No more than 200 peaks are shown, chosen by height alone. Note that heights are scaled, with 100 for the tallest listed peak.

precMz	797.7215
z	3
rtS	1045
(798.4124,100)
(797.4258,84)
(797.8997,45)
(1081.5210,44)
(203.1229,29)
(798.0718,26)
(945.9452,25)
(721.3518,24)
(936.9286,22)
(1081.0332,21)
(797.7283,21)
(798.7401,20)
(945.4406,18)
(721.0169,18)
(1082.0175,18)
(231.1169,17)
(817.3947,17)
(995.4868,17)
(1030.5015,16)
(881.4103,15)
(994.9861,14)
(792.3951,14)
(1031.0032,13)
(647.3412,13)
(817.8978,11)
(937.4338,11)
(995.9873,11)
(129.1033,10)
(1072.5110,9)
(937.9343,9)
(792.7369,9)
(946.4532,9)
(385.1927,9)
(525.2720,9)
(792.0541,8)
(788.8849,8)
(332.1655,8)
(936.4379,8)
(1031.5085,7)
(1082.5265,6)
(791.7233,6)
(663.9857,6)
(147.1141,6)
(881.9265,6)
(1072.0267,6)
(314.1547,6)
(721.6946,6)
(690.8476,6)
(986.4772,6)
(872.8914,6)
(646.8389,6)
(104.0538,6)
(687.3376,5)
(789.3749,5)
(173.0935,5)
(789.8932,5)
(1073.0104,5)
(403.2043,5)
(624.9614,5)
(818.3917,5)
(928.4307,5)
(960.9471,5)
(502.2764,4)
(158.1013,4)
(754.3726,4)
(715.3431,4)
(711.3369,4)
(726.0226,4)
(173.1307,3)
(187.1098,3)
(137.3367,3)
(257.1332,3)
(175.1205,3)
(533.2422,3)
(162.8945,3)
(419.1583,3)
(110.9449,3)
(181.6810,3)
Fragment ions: 147.1141 is y1 +K, 525.2720 is y5, 711.3369 is y7 +AD, 788.8849 is y15++, 817.3947 is y16++ +G, 881.4103 is y17++ +Q, 945.4406 is y18++ +Q, 994.9861 is y19++ +V, 1030.5015 is y20++ +A, 687.3376 is y20+++, 1081.0332 is y21++ +T, 721.0169 is y21+++, 231.1169 is b2 +MV, 332.1655 is b3 +T, 403.2043 is b4 +A, 502.2764 is b5 +V, 129.1033 is y1-H2O, 872.8914 is y17-NH3++, 936.4379 is y18-H2O++, 936.9286 is y18-NH3++, 986.4772 is y19-NH3++, 1072.0267 is y21-H2O++, 1072.5110 is y21-NH3++, 314.1547 is b3-H2O, 385.1927 is b4-H2O, 203.1229 is a2, 791.7233 is parent-H2O+++, 797.7283 is parent+++, 173.0935 is internal-TA, 104.0538 is imm M, 721.3518 is y21+++ isotope, 792.0541 is parent-H2O+++ isotope, 792.3951 is parent-H2O+++ 2nd isotope, 817.8978 is y16++ isotope, 937.4338 is y18-NH3++ isotope, 937.9343 is y18-NH3++ 2nd isotope, 945.9452 is y18++ isotope, 946.4532 is y18++ 2nd isotope, 995.4868 is y19++ isotope, 995.9873 is y19++ 2nd isotope, 1031.0032 is y20++ isotope, 1031.5085 is y20++ 2nd isotope, 1073.0104 is y21-NH3++ isotope
Matches:
#1 MVTAVQQGHSGLERGEADFGSSK | 0.90
PTMs: none | Formula: C99H159N31O36S | Calculated mass: 2390.1285 Da | Share of listed intensity explained: 51% | Cleavages seen: 10 of 22 | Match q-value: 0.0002 | Measured neutral mass: 2390.143 Da

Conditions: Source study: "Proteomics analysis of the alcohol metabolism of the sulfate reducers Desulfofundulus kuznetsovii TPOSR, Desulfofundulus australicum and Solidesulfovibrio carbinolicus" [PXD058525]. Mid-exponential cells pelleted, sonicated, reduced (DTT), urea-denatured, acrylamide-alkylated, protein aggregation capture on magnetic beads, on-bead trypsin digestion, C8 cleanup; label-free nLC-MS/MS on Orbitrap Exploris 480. The sample: material: cells; genotype: wild type; treatment: electron donor: ethanol; dose: 20 mM; medium: sulfate basal medium with cobalt and vitamin B12; time: mid-exponential phase. Protein cleavage by trypsin. Recorded with HCD fragmentation (instrument: Orbitrap Exploris 480).